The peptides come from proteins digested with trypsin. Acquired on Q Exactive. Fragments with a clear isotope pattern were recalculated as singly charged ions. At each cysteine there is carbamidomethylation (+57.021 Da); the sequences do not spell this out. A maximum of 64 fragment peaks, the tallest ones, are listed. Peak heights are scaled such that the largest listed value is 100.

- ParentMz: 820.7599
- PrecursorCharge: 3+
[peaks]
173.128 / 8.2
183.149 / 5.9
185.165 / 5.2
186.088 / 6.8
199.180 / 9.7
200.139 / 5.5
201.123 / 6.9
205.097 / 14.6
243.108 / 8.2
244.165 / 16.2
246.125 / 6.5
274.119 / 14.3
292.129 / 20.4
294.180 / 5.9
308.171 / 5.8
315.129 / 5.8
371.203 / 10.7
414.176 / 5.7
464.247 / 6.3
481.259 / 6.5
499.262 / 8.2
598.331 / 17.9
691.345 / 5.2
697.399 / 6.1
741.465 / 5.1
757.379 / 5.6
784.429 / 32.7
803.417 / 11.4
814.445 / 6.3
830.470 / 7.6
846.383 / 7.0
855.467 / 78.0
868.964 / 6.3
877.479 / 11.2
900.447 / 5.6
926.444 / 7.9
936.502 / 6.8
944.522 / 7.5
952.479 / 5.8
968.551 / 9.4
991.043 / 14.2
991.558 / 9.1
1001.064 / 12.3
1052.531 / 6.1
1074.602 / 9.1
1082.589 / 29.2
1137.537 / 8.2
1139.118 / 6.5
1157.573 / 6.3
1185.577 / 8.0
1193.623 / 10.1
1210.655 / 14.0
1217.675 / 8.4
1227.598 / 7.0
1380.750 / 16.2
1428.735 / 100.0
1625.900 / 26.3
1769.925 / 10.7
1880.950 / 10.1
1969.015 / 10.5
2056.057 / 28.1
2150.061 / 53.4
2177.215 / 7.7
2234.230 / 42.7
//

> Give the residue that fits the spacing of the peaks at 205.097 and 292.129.
A gap of 87.032 fits serine (S), residue mass 87.032.

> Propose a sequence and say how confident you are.
1. FGSLSAQNFQGLQNIASVVQHSK, probability 0.99

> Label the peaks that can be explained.
371.203 (y3 +HSK), 499.262 (y4 +Q), 598.331 (y5 +V), 697.399 (y6 +V), 784.429 (y7 +S), 855.467 (y8 +A), 968.551 (y9 +I), 1082.589 (y10 +N), 1210.655 (y11 +Q), 1380.750 (y13 +GL), 1769.925 (y16 +NFQ), 1969.015 (y18 +AQ), 2056.057 (y19 +S), 205.097 (b2 +FG), 292.129 (b3 +S), 691.345 (b7), 1137.537 (b11), 1157.573 (b22 2+), 1193.623 (y11-NH3), 1880.950 (y17-NH3), 274.119 (b3-H2O), 173.128 (int(SL-CO)), 186.088 (int(QG)), 201.123 (int(SL)), 243.108 (int(QN))

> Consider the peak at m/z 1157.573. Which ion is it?
The peak at m/z 1157.573 is b22 2+: the first 22 residues (FGSLSAQNFQGLQNIASVVQHS), charge 2+.

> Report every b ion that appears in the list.
b2, b3, b7, b11 and b22.

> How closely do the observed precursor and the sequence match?
The calculated m/z comes out at 820.7592, for an error of +0.9 ppm.